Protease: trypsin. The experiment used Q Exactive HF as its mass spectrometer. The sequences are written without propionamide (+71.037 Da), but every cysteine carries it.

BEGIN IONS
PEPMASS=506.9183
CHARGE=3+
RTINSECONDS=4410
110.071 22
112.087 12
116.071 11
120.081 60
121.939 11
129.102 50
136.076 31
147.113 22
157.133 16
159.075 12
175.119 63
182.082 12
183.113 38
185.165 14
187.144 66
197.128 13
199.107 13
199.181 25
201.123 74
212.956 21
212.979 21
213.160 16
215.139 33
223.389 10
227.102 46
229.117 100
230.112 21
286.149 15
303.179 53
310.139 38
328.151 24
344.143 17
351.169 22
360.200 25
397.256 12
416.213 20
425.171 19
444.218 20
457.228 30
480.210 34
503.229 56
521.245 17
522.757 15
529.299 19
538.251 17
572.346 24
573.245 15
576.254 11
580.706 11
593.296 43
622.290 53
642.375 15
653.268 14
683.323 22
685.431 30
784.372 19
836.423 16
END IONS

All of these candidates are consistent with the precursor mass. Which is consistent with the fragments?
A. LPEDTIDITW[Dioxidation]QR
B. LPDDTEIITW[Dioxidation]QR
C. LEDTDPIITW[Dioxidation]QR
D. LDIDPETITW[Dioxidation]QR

Chosen: D (LDIDPETITW[Dioxidation]QR). Matches (b and y ions) = 5 for A, 5 for B, 5 for C and 9 for D.

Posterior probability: 90%
Interpreted peaks: 112.087 = Imm-R-NH3, 175.119 = y1, 201.123 = a2, 229.117 = b2, 286.149 = y2-NH3, 303.179 = y2, 310.139 = int PET-H2O, 328.151 = int PET, 344.143 = int DID, 457.228 = b4, 521.245 = y3, 522.757 = y8-H2O^2, 622.290 = y4, 683.323 = b6, 784.372 = b7, 836.423 = y6